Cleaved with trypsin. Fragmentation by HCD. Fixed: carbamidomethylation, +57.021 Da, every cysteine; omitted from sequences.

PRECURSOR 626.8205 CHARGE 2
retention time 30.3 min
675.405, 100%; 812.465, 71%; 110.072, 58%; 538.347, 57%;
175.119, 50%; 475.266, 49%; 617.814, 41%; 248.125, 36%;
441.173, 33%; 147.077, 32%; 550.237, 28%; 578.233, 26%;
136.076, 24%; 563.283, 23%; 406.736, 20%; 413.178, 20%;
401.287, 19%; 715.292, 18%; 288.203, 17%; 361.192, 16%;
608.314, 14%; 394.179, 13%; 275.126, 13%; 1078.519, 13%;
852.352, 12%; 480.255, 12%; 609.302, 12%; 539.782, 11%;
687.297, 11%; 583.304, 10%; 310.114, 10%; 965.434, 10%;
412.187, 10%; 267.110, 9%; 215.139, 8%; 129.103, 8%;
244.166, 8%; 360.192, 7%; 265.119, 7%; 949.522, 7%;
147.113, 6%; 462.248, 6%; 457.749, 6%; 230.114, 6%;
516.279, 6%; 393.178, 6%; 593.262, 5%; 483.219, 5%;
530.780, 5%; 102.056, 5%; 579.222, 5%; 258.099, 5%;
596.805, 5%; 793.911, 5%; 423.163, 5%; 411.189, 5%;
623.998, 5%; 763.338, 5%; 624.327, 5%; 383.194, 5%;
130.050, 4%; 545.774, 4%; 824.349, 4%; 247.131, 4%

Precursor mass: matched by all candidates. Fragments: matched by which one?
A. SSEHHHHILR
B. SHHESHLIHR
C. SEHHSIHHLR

A = SSEHHHHILR. Matched b and y fragment ions: 18 for A, 7 for B and 8 for C.

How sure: 0.99
Peak assignments: 175.119 [y1], 288.203 [y2], 401.287 [y3], 538.347 [y4], 675.405 [y5], 812.465 [y6], 406.736 [y6^2+], 949.522 [y7], 475.266 [y7^2+], 539.782 [y8^2+], 583.304 [y9^2+], 441.173 [b4], 578.233 [b5], 715.292 [b6], 852.352 [b7], 965.434 [b8], 483.219 [b8^2+], 1078.519 [b9], 530.780 [y8-18^2+], 423.163 [b4-18], 147.077 [a2], 413.178 [a4], 550.237 [a5], 687.297 [a6], 617.814 [precursor-18^2+], 247.131 [HH-28 internal], 267.110 [EH internal], 275.126 [HH internal], 412.187 [HHH internal], 102.056 [imm E], 110.072 [imm H]